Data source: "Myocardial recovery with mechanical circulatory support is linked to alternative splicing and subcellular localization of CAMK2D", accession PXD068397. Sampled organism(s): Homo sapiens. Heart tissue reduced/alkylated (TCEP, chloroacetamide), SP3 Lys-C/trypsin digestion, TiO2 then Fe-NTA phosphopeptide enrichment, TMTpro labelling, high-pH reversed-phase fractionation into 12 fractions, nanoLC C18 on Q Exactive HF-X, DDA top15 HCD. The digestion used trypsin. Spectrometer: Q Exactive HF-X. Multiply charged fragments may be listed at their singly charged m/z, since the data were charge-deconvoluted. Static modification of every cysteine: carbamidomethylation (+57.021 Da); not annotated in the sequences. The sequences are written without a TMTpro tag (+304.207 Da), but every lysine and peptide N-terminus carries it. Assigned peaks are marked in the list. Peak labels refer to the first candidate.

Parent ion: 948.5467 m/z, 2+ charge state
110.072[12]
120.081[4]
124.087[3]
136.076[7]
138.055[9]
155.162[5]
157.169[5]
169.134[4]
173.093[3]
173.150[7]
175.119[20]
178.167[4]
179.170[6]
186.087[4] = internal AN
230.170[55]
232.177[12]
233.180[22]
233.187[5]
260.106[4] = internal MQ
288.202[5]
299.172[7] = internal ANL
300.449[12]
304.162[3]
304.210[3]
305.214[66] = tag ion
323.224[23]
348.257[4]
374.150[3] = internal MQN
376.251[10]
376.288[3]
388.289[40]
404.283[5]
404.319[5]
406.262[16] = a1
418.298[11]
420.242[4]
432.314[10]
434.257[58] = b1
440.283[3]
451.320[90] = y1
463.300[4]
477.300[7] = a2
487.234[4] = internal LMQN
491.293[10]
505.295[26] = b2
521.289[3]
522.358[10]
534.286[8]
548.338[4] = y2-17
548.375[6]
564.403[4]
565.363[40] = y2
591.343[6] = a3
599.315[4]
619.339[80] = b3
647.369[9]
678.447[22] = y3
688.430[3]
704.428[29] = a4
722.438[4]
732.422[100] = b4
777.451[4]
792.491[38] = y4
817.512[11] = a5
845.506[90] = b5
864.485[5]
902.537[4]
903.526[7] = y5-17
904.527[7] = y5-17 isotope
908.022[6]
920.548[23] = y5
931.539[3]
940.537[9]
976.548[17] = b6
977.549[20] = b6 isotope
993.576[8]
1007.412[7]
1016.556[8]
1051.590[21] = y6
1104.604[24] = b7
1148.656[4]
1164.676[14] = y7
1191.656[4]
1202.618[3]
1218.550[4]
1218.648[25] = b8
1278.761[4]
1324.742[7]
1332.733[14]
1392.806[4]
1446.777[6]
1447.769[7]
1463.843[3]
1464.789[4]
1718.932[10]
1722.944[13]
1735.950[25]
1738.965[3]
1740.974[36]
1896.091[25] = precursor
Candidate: EANLLMQNLNK
Probability: 0.99
Error: -0.4 ppm; Share of listed intensity explained: 60%; Bond coverage: 10 of 10; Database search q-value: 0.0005; Protein: Beta-taxilin (TXLNB, Q8N3L3); Protein positions: 144-154; Taxon: Homo sapiens; Measured neutral mass: 1895.079 Da; Stretches of unproven order: none